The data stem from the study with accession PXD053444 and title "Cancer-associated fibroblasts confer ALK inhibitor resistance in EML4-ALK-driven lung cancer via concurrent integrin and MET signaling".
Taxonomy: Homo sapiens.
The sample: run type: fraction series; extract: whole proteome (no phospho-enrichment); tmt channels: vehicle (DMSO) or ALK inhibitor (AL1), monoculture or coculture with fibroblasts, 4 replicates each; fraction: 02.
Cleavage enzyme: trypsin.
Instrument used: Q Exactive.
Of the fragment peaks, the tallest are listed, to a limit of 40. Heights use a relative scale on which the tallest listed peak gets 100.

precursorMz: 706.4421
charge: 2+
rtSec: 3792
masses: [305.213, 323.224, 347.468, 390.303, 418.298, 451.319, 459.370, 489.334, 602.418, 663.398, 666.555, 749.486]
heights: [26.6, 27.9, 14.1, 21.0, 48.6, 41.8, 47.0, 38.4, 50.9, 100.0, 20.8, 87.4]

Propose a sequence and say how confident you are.
[TMTpro]-LALFPDK[TMTpro]
Confidence in the match: 0.98

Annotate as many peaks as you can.
  663.398 y3
  749.486 b4
  602.418 b3
  418.298 b1
  451.319 y1
  489.334 b2
  305.213 whole tag
  390.303 a1

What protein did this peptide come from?
Neuroblastoma suppressor of tumorigenicity 1 (NBL1, P41271), residues 25 to 31.

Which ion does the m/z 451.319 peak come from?
m/z 451.319 represents y1, namely the last residue (K), charge 1+.

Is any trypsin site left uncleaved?
No missed sites.

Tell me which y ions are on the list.
y1 and y3.